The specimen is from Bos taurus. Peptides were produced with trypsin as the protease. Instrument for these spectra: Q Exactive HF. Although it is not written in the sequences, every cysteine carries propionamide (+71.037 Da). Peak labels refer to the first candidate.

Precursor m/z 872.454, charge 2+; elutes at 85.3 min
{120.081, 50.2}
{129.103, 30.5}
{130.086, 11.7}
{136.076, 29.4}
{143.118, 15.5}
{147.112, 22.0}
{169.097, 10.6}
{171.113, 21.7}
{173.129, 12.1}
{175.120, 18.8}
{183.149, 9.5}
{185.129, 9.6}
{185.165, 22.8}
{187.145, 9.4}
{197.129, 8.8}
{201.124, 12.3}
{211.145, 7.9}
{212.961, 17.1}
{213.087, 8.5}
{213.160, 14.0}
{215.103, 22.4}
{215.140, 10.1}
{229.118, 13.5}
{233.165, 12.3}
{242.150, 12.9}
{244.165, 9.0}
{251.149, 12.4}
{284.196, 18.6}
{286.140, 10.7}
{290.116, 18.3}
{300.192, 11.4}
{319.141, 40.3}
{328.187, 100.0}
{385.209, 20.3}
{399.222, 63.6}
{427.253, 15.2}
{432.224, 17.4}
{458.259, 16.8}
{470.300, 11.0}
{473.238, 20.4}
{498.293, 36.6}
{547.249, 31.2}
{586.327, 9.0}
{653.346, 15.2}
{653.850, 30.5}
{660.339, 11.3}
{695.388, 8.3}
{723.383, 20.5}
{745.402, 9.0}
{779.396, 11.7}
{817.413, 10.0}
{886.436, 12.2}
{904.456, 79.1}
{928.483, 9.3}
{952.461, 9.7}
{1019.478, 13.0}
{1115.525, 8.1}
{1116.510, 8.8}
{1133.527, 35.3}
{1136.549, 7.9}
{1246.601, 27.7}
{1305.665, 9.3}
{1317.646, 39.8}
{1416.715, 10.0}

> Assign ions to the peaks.
319.141 y2 +HY
432.224 y3 +L
547.249 y4 +D
660.339 y5 +I
904.456 y7 +PF
1019.478 y8 +D
1133.527 y9 +N
1246.601 y10 +I
1317.646 y11 +A
1416.715 y12 +V
215.103 b2 +VD
328.187 b3 +I
427.253 b4 +V
498.293 b5 +A
886.436 y7-H2O
1115.525 y9-H2O
1116.510 y9-NH3
300.192 a3
470.300 a5
143.118 int. VA-CO
171.113 int. VA
185.129 int. AI
185.165 int. IV-CO
201.124 int. DI-CO
213.087 int. DP
213.160 int. IV
229.118 int. DI
251.149 int. LH
284.196 int. IVA
399.222 int. DIVA
473.238 int. DPFI
586.327 int. PFIDL
723.383 int. PFIDLH
120.081 imm F
136.076 imm Y

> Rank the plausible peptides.
- VDIVAINDPFIDLHY: 0.99

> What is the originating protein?
Glyceraldehyde-3-phosphate dehydrogenase (GAPDH, P10096), residues 26 to 40; number of other genes with the same peptide: 3.